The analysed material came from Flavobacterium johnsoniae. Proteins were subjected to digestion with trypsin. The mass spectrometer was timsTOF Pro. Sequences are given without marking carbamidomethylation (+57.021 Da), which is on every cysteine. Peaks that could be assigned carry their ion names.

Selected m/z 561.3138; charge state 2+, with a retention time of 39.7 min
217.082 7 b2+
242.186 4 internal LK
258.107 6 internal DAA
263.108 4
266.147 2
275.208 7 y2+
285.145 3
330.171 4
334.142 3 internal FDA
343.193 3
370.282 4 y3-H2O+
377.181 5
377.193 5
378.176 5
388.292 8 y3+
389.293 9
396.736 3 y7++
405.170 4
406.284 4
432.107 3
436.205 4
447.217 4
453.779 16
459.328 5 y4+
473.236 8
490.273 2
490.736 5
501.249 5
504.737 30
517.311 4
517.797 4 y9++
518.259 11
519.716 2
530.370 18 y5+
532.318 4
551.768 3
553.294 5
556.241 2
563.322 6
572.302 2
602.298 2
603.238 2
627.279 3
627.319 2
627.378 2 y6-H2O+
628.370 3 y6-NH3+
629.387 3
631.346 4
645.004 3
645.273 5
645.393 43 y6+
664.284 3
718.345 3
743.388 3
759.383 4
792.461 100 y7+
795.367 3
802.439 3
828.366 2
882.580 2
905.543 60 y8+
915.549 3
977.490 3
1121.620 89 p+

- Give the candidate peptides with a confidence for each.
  {"SEIFDAALKK": "99%"}

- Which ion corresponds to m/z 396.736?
  What appears at m/z 396.736 is y7++, namely the last 7 residues (FDAALKK), charge 2+.

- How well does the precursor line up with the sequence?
  The calculated m/z equals 561.3137; accordingly, the error equals +0.2 ppm.

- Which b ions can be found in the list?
  b2.